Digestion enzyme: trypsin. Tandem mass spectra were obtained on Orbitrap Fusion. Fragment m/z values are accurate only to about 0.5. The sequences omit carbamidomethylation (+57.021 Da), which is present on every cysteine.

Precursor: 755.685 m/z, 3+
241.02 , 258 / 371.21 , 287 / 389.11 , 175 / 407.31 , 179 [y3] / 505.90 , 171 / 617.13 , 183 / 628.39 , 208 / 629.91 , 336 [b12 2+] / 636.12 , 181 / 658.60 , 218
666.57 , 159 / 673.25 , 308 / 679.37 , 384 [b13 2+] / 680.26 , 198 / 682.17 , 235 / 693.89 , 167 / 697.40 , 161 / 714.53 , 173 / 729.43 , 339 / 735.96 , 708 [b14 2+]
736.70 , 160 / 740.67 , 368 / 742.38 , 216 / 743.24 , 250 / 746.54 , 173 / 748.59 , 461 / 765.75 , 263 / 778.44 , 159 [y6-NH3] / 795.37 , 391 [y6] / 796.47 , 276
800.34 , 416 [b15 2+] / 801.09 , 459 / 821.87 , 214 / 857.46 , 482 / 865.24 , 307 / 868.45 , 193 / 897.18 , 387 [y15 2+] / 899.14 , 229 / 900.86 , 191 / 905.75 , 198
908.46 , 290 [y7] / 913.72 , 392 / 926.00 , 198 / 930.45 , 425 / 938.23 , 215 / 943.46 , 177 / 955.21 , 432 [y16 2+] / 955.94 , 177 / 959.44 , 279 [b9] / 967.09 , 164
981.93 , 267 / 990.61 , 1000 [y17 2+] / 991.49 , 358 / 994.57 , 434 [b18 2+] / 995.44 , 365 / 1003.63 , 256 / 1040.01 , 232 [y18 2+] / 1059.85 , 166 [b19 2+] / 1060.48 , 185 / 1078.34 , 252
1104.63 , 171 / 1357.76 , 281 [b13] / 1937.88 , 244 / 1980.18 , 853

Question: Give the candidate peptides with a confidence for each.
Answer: DAVADCDLVVEAVLEQMEMK
Est. probability: 99%